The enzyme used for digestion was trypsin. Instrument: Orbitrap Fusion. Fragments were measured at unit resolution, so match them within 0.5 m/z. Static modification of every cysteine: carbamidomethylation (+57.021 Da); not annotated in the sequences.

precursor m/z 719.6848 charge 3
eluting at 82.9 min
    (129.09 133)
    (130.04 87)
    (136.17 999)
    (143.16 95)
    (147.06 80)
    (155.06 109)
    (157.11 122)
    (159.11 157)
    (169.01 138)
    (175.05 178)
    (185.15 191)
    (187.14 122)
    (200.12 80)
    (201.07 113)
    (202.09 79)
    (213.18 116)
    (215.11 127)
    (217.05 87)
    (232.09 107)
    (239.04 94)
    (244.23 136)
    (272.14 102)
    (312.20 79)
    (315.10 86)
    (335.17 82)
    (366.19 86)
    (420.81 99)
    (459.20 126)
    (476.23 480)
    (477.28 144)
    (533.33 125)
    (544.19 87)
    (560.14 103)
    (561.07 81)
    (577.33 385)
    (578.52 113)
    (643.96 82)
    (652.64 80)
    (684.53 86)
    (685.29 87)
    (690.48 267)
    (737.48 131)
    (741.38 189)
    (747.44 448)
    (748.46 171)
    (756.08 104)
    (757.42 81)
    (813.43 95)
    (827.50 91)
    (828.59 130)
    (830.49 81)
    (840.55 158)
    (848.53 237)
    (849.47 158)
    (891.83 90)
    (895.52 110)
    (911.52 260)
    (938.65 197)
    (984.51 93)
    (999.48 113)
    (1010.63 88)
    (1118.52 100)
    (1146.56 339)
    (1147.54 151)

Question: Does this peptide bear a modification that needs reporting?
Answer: No reportable modification.

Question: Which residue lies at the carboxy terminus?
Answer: R, that is, arginine.

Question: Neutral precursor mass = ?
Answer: 2156.033 Da, i.e. (m/z − 1.00728) × 3.

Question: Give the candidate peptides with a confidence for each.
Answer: AGAYVIHDDGFYTGITPFGR (very high, 99%)

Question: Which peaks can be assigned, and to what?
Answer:
- 129.09: b2+
- 136.17: immonium Y
- 157.11: y1-H2O+
- 175.05: y1+
- 200.12: b3+
- 215.11: y2-NH3+
- 232.09: y2+
- 335.17: a4+
- 476.23: y4+
- 477.28: y4+ iso1
- 577.33: y5+
- 578.52: y5+ iso1
- 690.48: y6+
- 747.44: y7+
- 748.46: y7+ iso1
- 827.50: b8+
- 830.49: y8-H2O+
- 848.53: y8+
- 849.47: y8+ iso1
- 999.48: b10+
- 1146.56: b11+
- 1147.54: b11+ iso1

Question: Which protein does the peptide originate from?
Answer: Amino acid aldolase or racemase-like protein (D-serine dehydratase) (MSMEI_3698, I7G3L7), residues 329 to 348 (not unique: other genes encoding it, 1).

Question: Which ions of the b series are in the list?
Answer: b2, b3, b8, b10 and b11.